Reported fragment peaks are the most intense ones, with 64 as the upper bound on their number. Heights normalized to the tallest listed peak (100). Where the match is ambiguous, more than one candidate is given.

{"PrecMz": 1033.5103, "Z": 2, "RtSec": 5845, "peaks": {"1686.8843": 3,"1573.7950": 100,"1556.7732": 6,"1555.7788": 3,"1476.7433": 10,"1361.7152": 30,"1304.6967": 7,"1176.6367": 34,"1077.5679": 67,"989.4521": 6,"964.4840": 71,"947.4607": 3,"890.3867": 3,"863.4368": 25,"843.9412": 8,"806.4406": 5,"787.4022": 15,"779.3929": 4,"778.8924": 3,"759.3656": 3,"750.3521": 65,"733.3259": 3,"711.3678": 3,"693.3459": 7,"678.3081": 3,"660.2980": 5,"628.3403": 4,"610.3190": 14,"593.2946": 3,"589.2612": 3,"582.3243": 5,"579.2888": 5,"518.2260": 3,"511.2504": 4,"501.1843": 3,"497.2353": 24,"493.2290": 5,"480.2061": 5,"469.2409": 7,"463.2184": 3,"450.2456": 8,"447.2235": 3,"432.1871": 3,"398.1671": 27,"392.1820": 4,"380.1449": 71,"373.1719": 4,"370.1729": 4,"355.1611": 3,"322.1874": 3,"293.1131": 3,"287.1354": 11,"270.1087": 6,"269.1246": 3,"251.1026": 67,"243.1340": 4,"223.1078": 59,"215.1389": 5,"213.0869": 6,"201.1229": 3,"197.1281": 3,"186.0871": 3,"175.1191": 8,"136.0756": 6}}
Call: SYELPDGQVITIGNEQFR 0.75
Precursor neutral mass: 2065.006 Da
Assignments:
Y immonium	136.0756
y1	175.1191
int GQ	186.0871
int IT-H2O	197.1281
int PD	213.0869
int IT	215.1389
a2	223.1078
int EL	243.1340
b2	251.1026
int PDG	270.1087
int YE	293.1131
y2	322.1874
b3	380.1449
int PDGQ	398.1671
y3	450.2456
b4	493.2290
int PDGQV	497.2353
y4	579.2888
int PDGQVI	610.3190
y6-NH3	733.3259
y6	750.3521
y14-NH3++	778.8924
y14-NH3++ M+1	779.3929
y14++	787.4022
y15++	843.9412
y7	863.4368
b8	890.3867
y8-NH3	947.4607
y8	964.4840
b9	989.4521
y9	1077.5679
y10	1176.6367
y11	1304.6967
y12	1361.7152
y13	1476.7433
y14-H2O	1555.7788
y14-NH3	1556.7732
y14	1573.7950
y15	1686.8843

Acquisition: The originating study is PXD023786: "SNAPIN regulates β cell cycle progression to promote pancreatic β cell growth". Sample species: Mus musculus. Recorded for this sample: strain: Min6; material: pancreatic beta cell line cells; treatment: anti-Flag pull-down; extract: Flag immunoprecipitation eluate. The sample was digested using trypsin. Fragmentation: HCD; instrument: Orbitrap Fusion Lumos.